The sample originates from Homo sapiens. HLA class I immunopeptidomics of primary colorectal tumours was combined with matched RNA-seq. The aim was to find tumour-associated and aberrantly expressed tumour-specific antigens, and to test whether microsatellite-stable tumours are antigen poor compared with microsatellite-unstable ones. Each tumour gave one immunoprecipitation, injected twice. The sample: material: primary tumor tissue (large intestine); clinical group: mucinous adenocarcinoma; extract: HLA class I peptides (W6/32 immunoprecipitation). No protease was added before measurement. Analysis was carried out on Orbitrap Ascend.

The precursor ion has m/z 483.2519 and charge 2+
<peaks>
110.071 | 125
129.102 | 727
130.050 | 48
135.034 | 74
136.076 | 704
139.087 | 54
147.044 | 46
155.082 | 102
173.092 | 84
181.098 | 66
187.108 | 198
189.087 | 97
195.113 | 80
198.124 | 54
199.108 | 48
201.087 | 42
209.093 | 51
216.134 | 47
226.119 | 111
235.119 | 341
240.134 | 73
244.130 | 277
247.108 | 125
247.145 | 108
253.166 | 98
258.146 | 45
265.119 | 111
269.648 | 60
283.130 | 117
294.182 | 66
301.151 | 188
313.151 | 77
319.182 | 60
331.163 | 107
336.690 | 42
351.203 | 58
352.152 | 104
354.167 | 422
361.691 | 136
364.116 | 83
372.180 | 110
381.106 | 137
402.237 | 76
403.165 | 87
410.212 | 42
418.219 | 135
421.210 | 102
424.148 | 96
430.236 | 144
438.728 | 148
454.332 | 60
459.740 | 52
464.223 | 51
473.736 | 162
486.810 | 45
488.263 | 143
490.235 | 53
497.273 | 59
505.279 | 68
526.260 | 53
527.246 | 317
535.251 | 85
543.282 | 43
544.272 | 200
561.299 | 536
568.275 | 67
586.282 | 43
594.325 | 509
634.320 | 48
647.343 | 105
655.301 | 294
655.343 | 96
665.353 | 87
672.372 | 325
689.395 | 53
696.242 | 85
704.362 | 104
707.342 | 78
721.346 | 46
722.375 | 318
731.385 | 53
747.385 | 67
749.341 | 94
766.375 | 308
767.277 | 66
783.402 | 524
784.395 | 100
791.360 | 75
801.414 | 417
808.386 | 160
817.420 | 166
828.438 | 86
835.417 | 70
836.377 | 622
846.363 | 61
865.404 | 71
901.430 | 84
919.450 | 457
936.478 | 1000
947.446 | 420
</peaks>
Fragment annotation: {"110.07": "imm H", "226.12": "y3-H2O", "235.12": "b2", "244.13": "y3", "294.18": "internal-PPV", "301.15": "y4", "351.20": "internal-PPVG", "354.17": "b3-H2O", "361.69": "b7²⁺", "372.18": "b3", "438.73": "b9²⁺", "497.27": "y6", "505.28": "internal-PPVGPG", "594.33": "y7", "647.34": "b6-H2O", "665.35": "b6", "704.36": "b7-H2O", "722.38": "b7", "731.39": "y8", "801.41": "b8-H2O", "828.44": "y9"}
Top hit: HPHPPVGPGA - confident
Modified residues: none; Molecular formula: C44H64N14O11; Calculated mass: 964.4879 Da; Error: +1.4 ppm; Share of listed intensity explained: 24%; Backbone bonds with an ion: 7 of 9; Protein: Signal-induced proliferation-associated 1-like protein 3 (SIPA1L3, O60292); Protein positions: 1592-1601; Taxon: Homo sapiens; Measured neutral mass: 964.489 Da; Stretches of unproven order: P5-V6, P8-G9